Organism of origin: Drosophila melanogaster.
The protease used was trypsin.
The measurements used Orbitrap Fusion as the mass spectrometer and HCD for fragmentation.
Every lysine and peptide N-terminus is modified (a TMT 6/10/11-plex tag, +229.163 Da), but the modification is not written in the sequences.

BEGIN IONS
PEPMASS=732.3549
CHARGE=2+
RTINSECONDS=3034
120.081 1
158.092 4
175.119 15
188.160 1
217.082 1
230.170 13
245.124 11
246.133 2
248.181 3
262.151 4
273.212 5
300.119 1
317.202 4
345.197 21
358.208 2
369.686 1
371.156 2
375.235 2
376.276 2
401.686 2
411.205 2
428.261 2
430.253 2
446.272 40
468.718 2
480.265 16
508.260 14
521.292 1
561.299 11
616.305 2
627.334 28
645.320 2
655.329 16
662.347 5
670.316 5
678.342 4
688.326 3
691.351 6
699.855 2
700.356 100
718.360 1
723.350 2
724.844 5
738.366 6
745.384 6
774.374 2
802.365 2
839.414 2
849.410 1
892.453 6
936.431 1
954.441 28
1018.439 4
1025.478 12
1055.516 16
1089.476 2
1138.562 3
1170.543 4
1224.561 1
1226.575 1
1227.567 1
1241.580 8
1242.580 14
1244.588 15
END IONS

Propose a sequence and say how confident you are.
DYFM[+15.9949]TDAISR (0.99)

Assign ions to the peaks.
[(120.081, "imm. F"), (158.092, "y1-17"), (175.119, "y1"), (217.082, "int. TD"), (230.170, "intact tag"), (245.124, "y2-17"), (262.151, "y2"), (317.202, "a1"), (345.197, "b1"), (358.208, "y3-17"), (375.235, "y3"), (428.261, "y4-18"), (446.272, "y4"), (480.265, "a2"), (508.260, "b2"), (561.299, "y5"), (627.334, "a3"), (645.320, "y6-17"), (655.329, "b3"), (662.347, "y6"), (700.356, "p-64(2+)"), (723.350, "p-18(2+)"), (738.366, "b4-64"), (745.384, "y7-64"), (774.374, "a4"), (802.365, "b4"), (839.414, "b5-64"), (892.453, "y8-64"), (954.441, "b6-64"), (1018.439, "b6"), (1025.478, "b7-64"), (1055.516, "y9-64"), (1089.476, "b7"), (1138.562, "b8-64")]